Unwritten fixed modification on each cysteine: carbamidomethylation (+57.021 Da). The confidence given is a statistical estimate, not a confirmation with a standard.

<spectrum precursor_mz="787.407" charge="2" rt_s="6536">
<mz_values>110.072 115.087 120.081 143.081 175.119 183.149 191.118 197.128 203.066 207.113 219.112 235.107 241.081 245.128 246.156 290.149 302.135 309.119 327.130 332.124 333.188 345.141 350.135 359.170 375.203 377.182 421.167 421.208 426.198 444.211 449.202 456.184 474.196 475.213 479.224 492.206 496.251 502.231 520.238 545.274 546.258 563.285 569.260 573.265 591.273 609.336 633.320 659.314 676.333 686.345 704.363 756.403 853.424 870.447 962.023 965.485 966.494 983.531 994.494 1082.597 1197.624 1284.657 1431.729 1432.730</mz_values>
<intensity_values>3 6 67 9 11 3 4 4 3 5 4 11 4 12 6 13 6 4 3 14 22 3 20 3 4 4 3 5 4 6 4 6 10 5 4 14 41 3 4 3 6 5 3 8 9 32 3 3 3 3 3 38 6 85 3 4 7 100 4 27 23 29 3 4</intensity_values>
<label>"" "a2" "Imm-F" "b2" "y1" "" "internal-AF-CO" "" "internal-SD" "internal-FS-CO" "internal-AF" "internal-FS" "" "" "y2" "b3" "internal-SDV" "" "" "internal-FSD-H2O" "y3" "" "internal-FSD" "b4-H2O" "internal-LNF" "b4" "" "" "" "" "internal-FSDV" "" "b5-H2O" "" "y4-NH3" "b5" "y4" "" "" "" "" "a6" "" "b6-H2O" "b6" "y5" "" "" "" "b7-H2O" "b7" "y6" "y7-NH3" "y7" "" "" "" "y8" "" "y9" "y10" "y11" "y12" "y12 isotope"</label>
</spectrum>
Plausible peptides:
1. AAFSDVLNFIYSAR (prob. 0.99)
Calculated monoisotopic mass: 1572.7936 Da
Share of listed intensity explained: 86%
Source protein: Zinc finger and BTB domain-containing protein 4 (ZBTB4, Q9P1Z0)
Residues: 134-147
Species: Homo sapiens
Observed mass: 1572.799 Da

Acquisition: The specimen is from Homo sapiens. Fragmentation by HCD.